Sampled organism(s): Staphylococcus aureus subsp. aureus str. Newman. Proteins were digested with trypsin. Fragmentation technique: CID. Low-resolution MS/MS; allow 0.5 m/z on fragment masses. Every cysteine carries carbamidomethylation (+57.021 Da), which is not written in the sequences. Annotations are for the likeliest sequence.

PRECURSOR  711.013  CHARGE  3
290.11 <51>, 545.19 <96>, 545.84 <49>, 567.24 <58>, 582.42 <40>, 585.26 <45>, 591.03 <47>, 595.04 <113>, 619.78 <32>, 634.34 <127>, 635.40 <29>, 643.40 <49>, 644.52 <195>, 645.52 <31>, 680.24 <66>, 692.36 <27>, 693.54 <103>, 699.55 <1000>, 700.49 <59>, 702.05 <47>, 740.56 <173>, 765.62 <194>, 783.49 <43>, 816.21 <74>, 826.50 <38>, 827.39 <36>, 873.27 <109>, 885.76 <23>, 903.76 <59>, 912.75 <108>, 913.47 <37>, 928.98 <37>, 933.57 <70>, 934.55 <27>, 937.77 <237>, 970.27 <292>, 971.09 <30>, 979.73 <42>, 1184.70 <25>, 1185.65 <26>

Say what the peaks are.
290.11 y(2)
634.34 y(5)
933.57 y(8)
545.19 y(9)++
595.04 y(10)++
644.52 y(11)++
765.62 y(13)++
873.27 y(15)++
937.77 y(16)++
585.26 b(5)-NH3
826.50 b(7)-H2O
740.56 b(13)-H2O++
912.75 b(16)-H2O++
970.27 b(17)-H2O++
635.40 y(5) isotope
934.55 y(8) isotope

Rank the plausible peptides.
QEENTIEVVRPSDSKEDR
Confidence: 99%